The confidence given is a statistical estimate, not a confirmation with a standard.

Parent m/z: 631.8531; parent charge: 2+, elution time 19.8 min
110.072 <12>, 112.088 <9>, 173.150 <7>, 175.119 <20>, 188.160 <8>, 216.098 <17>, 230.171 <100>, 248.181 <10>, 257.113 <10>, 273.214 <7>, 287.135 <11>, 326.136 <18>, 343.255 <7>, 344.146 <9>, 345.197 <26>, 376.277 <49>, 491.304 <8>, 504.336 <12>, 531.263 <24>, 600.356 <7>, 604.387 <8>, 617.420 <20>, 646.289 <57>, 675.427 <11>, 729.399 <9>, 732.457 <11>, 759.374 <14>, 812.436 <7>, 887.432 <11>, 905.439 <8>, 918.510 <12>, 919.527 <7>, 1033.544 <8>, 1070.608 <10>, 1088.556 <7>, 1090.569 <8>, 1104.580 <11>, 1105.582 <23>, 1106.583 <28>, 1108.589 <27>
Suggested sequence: [TMT6plex]-DADDLQK[TMT6plex]
Estimated confidence: 0.99
Modifications: a TMT 6/10/11-plex tag on the N-terminus and a TMT 6/10/11-plex tag on K7
Molecular formula: C48[13C]8H93N11[15N]2O19
Monoisotopic mass: 1261.6920 Da
Matched intensity: 50%
Cleavages seen: 5 of 6
Protein: Apolipoprotein E (APOE, P02649)
Protein positions: 169-175
Order not shown by the fragments: A2-D3
Interpreted peaks:
* 230.171 = intact tag
* 344.146 = int(DDL)
* 345.197 = b_1
* 376.277 = y_1
* 504.336 = y_2
* 531.263 = b_3
* 617.420 = y_3
* 646.289 = b_4
* 759.374 = b_5
* 887.432 = b_6
* 918.510 = y_6

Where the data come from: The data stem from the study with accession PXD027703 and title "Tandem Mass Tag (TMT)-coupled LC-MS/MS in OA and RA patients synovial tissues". Biological source: Homo sapiens. Recorded for this sample: run type: fraction series; material: synovial tissue; mixed groups: rheumatoid arthritis pools and osteoarthritis pools; extract: high pH reversed-phase peptide fraction. The digest was prepared with trypsin. Tandem mass spectra were obtained on Q Exactive by means of HCD fragmentation.